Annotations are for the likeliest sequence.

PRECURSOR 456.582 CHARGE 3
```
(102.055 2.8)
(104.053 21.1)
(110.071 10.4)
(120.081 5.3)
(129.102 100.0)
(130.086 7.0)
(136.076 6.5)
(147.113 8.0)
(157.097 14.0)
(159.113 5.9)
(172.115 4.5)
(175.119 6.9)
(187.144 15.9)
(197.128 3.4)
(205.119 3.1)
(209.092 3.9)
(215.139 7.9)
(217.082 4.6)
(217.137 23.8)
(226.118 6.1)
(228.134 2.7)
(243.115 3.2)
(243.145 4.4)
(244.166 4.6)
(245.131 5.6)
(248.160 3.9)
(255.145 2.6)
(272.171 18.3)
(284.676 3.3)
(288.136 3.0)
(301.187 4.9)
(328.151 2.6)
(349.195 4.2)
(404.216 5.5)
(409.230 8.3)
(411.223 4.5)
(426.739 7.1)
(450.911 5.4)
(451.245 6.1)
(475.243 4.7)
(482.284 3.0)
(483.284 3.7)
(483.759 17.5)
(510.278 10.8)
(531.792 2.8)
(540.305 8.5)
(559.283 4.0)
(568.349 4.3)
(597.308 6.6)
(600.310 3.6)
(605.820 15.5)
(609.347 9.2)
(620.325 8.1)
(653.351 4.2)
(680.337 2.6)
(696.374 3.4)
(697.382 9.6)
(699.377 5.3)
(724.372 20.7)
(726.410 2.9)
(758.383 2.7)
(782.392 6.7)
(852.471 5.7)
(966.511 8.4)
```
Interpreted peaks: 147.113 -> y1 +K | 248.160 -> y2 +T | 411.223 -> y3 +Y | 653.351 -> y5 +IE | 782.392 -> y6 +E | 620.325 -> y10 2+ | 129.102 -> y1-H2O | 130.086 -> y1-NH3 | 328.151 -> b3-NH3 | 568.349 -> b5-H2O | 284.676 -> b5-H2O 2+ | 697.382 -> b6-H2O | 349.195 -> b6-H2O 2+ | 450.911 -> precursor-NH3 3+ | 102.055 -> Imm-E | 136.076 -> Imm-Y | 451.245 -> precursor-NH3 3+ 13C
Possible identities:
1) KSEIKEIEYTK | 90%
Elemental formula: C61H102N14O21; Calculated monoisotopic mass: 1366.7344 Da; Intensity explained: 35%; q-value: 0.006; From protein: Centrosome-associated protein 350 (CEP350, Q5VT06); Protein's organism: Homo sapiens; Observed mass: 1366.724 Da; Residues the ladder does not order: S2-K5, I7-E8
Likely interfering peptide: GVMINKDVTHPR, 3+, precursor 456.25. Ions: 157.097 -> b2 | 175.119 -> y1 | 272.171 -> y2 | 288.136 -> b3 | 409.230 -> y3 | 510.278 -> y4 | 609.347 -> y5 | 724.372 -> y6 | 758.383 -> b7 | 852.471 -> y7 | 966.511 -> y8

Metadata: The study covers Homo sapiens and Mus musculus. The protein sample was treated with trypsin for digestion. MS/MS acquired on Q Exactive.